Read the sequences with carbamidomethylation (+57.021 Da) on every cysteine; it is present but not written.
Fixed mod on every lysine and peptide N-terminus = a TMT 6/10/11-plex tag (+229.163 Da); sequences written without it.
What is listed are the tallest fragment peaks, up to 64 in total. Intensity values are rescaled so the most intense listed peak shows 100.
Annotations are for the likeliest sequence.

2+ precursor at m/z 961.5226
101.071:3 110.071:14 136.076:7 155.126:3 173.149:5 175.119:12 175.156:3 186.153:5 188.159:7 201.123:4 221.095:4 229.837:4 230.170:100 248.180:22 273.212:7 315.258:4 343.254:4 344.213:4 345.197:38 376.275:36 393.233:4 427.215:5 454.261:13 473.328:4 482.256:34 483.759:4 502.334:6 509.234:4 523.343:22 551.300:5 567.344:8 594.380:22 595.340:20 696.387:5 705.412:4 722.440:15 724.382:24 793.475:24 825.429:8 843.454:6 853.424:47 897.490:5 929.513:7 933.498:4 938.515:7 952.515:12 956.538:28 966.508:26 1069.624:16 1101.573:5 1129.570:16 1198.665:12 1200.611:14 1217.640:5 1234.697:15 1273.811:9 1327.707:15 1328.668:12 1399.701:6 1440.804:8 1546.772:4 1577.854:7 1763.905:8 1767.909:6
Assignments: y1 +K at 376.275 | y2 +F at 523.343 | y3 +A at 594.380 | y4 +Q at 722.440 | y5 +A at 793.475 | y6 +Y at 956.538 | y7 +I at 1069.624 | y8 +E at 1198.665 | y9 +E at 1327.707 | y10 +L at 1440.804 | y11 +H at 1577.854 | b1 +D at 345.197 | b2 +H at 482.256 | b3 +L at 595.340 | b4 +E at 724.382 | b5 +E at 853.424 | b6 +I at 966.508 | b6^2 at 483.759 | b7 +Y at 1129.570 | b8 +A at 1200.611 | b9 +Q at 1328.668 | b10 +A at 1399.701 | b11 +F at 1546.772 | y4-NH3 at 705.412 | a2 at 454.261 | a3 at 567.344 | a4 at 696.387 | a5 at 825.429 | a6 at 938.515 | a7 at 1101.573 | precursor-H2O^2 at 952.515 | internal HLEE at 509.234 | imm(Q) at 101.071 | imm(H) at 110.071 | imm(Y) at 136.076 | intact tag at 230.170
Best candidate: DHLEEIYAQAFK (0.99)
Modified residues: only the fixed ones | Theoretical neutral mass: 1921.0351 Da | Mass error: -2.3 ppm | Share of listed intensity explained: 78% | Bonds covered: 11 of 11 | Neutral mass: 1921.031 Da | Order not shown by the fragments: none

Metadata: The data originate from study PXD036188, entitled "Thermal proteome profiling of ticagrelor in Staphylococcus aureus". Biological source: Staphylococcus aureus. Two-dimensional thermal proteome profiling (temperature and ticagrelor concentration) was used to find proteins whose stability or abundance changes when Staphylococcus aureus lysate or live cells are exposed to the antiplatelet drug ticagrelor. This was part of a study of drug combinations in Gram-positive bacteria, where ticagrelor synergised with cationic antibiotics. Experimental condition: tmt mix: ticagrelor doses and temperatures (2D thermal proteome profiling). Peptides were produced with trypsin as the protease. The mass spectrometer used for acquisition was Q Exactive.